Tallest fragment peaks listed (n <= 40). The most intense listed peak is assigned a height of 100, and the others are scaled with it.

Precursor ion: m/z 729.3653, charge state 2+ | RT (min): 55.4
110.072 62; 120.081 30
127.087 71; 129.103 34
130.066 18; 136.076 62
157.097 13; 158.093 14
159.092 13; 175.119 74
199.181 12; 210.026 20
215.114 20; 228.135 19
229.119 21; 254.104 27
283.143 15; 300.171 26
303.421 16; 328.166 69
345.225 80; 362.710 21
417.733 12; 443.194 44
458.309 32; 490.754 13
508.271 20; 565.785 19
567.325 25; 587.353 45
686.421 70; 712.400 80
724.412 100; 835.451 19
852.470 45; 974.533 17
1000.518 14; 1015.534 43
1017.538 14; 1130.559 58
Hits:
1) (+27.99)-WLDYQHEIGLR | strong, 90%
Formula: C67H96N18O19; Theoretical neutral mass: 1456.7099 Da; Precursor error: +4.2 ppm; Explained intensity: 62%; Backbone bonds with an ion: 8 of 10; Order not shown by the fragments: W1-L2, G9-L10
Peak assignments: 175.119 [y1]; 345.225 [y3]; 458.309 [y4]; 587.353 [y5]; 724.412 [y6]; 362.710 [y6^2+]; 852.470 [y7]; 1015.534 [y8]; 508.271 [y8^2+]; 1130.559 [y9]; 565.785 [y9^2+]; 328.166 [b2]; 443.194 [b3]; 158.093 [y1-NH3]; 835.451 [y7-NH3]; 417.733 [y7-H2O^2+]; 300.171 [a2]; 229.119 [internal LD]; 110.072 [Imm-H]; 136.076 [Imm-Y]; 159.092 [Imm-W]

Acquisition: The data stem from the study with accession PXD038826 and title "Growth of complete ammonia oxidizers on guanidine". Sample from Candidatus Nitrospira inopinata. Peptides were produced with trypsin as the protease. Mass spectrometer: Q Exactive HF. Fragmentation method: HCD.